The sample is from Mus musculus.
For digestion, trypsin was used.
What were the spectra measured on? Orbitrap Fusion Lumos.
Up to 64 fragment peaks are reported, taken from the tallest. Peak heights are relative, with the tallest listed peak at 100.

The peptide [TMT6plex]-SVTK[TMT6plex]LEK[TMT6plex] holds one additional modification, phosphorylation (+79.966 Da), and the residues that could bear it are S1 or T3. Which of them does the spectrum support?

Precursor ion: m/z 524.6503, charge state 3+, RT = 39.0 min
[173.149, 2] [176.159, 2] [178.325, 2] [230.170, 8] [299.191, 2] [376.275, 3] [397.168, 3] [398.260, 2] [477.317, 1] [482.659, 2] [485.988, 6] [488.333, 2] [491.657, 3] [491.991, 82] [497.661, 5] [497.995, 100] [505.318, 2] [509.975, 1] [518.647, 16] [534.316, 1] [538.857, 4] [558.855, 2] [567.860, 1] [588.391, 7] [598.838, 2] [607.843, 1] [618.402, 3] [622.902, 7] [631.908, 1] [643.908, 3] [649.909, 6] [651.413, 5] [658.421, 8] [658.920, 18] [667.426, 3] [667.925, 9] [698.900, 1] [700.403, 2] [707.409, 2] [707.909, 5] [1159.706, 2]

What is seen for b1 at 397.168, y5++ at 538.857 and y6++ at 588.391 fits S1 and does not fit T3. The modification is on S1: [TMT6plex]-S[Phospho]VTK[TMT6plex]LEK[TMT6plex].

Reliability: near certain
Fragment assignments:
230.170 intact tag
376.275 y1
397.168 b1
398.260 b2-H3PO4
488.333 y4++
491.991 precursor-H3PO4+++
505.318 y2
518.647 precursor-H2O+++
534.316 b5++
538.857 y5++
588.391 y6++
598.838 b6++
618.402 y3